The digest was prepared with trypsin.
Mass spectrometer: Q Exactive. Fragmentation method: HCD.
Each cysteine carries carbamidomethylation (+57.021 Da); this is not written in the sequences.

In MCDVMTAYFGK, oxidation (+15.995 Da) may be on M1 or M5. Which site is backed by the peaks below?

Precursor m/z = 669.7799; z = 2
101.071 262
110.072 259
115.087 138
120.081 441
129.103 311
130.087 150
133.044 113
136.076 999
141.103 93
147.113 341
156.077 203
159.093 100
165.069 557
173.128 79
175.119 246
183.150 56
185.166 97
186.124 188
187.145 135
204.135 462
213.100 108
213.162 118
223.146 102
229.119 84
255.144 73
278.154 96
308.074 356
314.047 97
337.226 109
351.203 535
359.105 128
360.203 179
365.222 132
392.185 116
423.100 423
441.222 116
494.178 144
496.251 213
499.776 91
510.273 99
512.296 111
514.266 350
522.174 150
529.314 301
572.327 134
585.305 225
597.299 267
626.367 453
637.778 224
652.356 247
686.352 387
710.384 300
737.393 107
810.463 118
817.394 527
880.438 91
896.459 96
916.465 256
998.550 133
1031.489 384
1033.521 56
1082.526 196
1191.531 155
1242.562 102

Position of the modification: M1. Written out: M[Oxidation]CDVMTAYFGK. b3 at 423.100, y7 at 817.394 and y9 at 1031.489 can be explained by M1 but not by M5.

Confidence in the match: 0.99
Assignments: 147.11 -> y1; 204.14 -> y2; 351.20 -> y3; 514.27 -> y4; 585.31 -> y5; 686.35 -> y6; 817.39 -> y7; 916.47 -> y8; 1031.49 -> y9; 1191.53 -> y10; 308.07 -> b2; 423.10 -> b3; 522.17 -> b4; 129.10 -> y1-H2O; 130.09 -> y1-NH3; 186.12 -> y2-H2O; 359.11 -> b3-CH4SO; 494.18 -> a4; 637.78 -> precursor-CH4SO++; 120.08 -> imm. F; 133.04 -> imm. C(cam); 136.08 -> imm. Y